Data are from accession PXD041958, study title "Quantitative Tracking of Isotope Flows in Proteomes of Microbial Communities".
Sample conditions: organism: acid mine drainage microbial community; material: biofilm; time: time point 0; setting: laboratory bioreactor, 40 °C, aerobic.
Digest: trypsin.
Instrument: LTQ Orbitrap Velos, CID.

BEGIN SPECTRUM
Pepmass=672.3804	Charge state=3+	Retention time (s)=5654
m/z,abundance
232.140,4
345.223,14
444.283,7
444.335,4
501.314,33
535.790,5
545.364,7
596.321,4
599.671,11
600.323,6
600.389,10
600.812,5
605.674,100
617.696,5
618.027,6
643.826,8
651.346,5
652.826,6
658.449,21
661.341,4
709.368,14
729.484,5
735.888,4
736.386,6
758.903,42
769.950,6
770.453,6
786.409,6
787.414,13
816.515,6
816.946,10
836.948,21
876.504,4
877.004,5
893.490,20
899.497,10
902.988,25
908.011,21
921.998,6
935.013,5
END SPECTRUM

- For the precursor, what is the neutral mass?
  In daltons, 2014.119, from (m/z − 1.00728) × 3.

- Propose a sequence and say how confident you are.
  SLPTVSKEEVESAITLLAK
Chance of being right: 99%

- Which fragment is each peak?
  545.364 y5
658.449 y6
729.484 y7
816.515 y8
908.011 y17++
605.674 y17+++
535.790 b10++
643.826 b12++
735.888 b14++
786.409 b15++
899.497 b17++
935.013 b18++
736.386 b14++ 13C